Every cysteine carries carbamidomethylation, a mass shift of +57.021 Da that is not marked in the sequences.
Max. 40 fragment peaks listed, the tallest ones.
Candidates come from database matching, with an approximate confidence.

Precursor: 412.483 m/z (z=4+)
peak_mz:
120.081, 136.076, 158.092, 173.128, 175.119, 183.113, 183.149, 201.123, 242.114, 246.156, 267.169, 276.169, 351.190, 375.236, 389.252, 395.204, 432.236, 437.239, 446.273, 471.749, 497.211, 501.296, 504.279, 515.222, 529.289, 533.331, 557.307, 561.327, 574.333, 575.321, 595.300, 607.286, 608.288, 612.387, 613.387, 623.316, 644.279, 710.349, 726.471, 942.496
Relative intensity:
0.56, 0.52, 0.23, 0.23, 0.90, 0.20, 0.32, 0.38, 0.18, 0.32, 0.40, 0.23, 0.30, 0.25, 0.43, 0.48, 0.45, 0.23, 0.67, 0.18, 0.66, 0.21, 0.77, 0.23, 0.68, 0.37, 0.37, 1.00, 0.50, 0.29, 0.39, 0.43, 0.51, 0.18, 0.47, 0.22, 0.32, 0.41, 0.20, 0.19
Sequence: GRHPLPSGASLQATVR - good
Modified residues: none; Calculated mass: 1645.9012 Da; Bond coverage: 7 of 15; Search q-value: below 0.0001; From protein: Putative thiosulfate sulfurtransferase SseB (sseB, P9WHF5); Position in protein: 68-83; Measured neutral mass: 1645.903 Da; Order taken from the database: G1-H3, P4-L5, P6-A9, S10-L11, T14-V15
What each peak is: b(5) (561.33) | y(1) (175.12) | y(4) (446.27) | y(5) (574.33) | a(5) (533.33) | y(5)-NH3 (557.31) | b(3) (351.19) | y(3) (375.24) | y(1)-NH3 (158.09) | b(9)++ (437.24) | b(10)-H2O (942.50) | b(10)-H2O++ (471.75) | internal PSG (242.11)

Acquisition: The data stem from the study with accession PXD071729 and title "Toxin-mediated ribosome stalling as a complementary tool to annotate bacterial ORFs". Source organism: Mycobacterium tuberculosis H37Rv. Cultures induced with anhydrotetracycline 36 h, labelled with azidohomoalanine 12 h; newly synthesized proteins captured on alkyne click-chemistry resin, on-column trypsin digestion; label-free LC-MS/MS on Orbitrap Eclipse. The protein sample was treated with trypsin for digestion. Instrument for these spectra: Orbitrap Eclipse.